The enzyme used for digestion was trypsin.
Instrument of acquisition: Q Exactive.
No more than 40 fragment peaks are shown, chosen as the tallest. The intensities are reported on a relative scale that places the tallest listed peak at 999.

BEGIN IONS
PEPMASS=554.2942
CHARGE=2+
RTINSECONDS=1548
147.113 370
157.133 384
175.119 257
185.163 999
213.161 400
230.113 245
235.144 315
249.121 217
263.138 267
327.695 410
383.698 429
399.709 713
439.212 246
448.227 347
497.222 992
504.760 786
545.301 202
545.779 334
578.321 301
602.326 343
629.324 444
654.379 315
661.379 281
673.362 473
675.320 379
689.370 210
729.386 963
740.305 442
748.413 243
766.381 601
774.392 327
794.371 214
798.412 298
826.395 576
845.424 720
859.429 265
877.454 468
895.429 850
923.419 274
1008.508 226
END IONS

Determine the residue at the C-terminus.
K, that is, lysine.

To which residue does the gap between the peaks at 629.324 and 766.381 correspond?
Measured gap 137.057 versus residue mass 137.059: a match to histidine (H).

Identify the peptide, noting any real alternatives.
VLEHYTFAK
Match probability: 0.99

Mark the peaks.
m/z 147.113: y1+
m/z 185.163: a2+
m/z 213.161: b2+
m/z 383.698: y6++
m/z 439.212: y7-H2O++
m/z 448.227: y7++
m/z 504.760: y8++
m/z 545.301: prec-H2O++
m/z 545.779: prec-NH3++
m/z 629.324: y5+
m/z 766.381: y6+
m/z 895.429: y7+
m/z 1008.508: y8+